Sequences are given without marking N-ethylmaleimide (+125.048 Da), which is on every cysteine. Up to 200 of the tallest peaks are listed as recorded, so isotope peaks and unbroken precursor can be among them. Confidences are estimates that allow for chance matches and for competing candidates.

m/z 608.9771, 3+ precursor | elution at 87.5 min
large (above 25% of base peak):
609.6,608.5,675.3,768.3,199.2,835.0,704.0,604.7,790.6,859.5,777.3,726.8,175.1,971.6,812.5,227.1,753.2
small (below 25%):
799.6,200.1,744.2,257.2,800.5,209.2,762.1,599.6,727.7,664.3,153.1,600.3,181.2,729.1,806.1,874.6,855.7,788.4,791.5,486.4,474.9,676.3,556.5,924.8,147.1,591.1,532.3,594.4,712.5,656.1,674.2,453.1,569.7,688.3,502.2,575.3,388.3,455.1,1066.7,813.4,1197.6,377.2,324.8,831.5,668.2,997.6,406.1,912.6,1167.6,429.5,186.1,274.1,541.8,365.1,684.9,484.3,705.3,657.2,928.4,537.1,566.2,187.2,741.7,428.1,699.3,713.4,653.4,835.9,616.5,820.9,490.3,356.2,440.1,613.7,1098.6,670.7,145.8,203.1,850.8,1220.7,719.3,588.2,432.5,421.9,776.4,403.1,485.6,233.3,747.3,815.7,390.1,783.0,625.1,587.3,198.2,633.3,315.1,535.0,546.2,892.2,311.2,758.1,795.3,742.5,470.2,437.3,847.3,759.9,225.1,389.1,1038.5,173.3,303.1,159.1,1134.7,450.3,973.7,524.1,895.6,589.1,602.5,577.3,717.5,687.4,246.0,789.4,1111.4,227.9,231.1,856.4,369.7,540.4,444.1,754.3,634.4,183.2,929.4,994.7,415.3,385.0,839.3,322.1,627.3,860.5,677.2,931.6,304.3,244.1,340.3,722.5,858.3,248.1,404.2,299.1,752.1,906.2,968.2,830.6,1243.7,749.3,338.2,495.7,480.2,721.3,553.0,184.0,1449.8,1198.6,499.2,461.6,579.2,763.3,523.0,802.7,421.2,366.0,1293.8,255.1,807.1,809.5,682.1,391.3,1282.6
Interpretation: WSSESNYPPQYLILK 90%
Elemental formula: C86H125N19O25; Theoretical neutral mass: 1823.9094 Da; Bonds covered: 10 of 14
What each peak is:
147.1,y1
274.1,b2
486.4,y4
490.3,b4
577.3,b5
625.1,y10++
726.8,b12++
777.3,y6
874.6,y7
971.6,y8
1134.7,y9

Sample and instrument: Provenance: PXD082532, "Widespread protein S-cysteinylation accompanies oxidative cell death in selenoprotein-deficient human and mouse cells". The study's record names Homo sapiens and Mus musculus. The sample: extract: in-gel tryptic digest. Enzymatic digestion was performed using trypsin. How were the spectra acquired? On Orbitrap Fusion Lumos, using HCD. Low-resolution MS/MS; allow 0.5 m/z on fragment masses.